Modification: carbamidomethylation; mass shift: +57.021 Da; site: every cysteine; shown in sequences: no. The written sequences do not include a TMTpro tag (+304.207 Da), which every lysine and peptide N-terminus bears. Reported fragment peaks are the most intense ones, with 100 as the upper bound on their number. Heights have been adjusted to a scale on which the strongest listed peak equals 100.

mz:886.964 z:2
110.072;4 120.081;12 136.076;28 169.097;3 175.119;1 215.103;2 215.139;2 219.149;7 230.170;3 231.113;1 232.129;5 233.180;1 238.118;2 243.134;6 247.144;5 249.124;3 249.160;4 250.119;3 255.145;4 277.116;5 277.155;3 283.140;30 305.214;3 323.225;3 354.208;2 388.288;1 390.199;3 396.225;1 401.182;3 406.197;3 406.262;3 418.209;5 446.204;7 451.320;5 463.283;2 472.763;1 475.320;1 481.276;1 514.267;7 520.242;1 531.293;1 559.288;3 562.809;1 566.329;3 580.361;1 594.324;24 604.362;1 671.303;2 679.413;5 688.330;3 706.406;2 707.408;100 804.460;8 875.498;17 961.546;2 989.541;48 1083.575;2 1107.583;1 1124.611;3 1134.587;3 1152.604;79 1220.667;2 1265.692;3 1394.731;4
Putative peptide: TGMLPANYIEFVN - 0.99
PTMs: only the fixed ones; Chemical formula: C75[13C]7H126N16[15N]2O23S; Monoisotopic mass: 1771.9139 Da; Backbone bonds with an ion: 11 of 12; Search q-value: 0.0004; Protein: Nebulette isoform X1 (NEBL, A0A9F2NVJ8); Order not fixed by the main ion series: V12-N13
Labelled peaks:
  120.08 Imm-F
  136.08 Imm-Y
  169.10 PA internal
  215.10 y2-17
  215.14 IE-28 internal
  219.15 FV-28 internal
  232.13 y2
  243.13 IE internal
  247.14 FV internal
  249.12 EF-28 internal
  249.16 YI-28 internal
  277.12 EF internal
  277.16 YI internal
  283.14 PAN internal
  305.21 intact tag
  396.23 LPAN internal
  406.20 YIE internal
  406.26 b1
  446.20 PANY internal
  463.28 b2
  520.24 NYIE internal
  559.29 PANYI internal
  566.33 a3
  594.32 b3
  679.41 a4
  688.33 PANYIE internal
  707.41 b4
  804.46 b5
  875.50 b6
  961.55 a7
  989.54 b7
  1124.61 a8
  1134.59 b8-18
  1152.60 b8
  1265.69 b9
  1394.73 b10

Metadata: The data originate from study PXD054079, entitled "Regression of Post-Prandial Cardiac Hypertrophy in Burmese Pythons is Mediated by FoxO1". Sample source (organism): Python bivittatus. Recorded for this sample: material: heart ventricle tissue; mixed: pooled feeding timepoints (TMT multiplex). Proteins were proteolysed with trypsin. The data come from Q Exactive HF-X. Charge deconvolution was applied to those fragments whose charge was readable.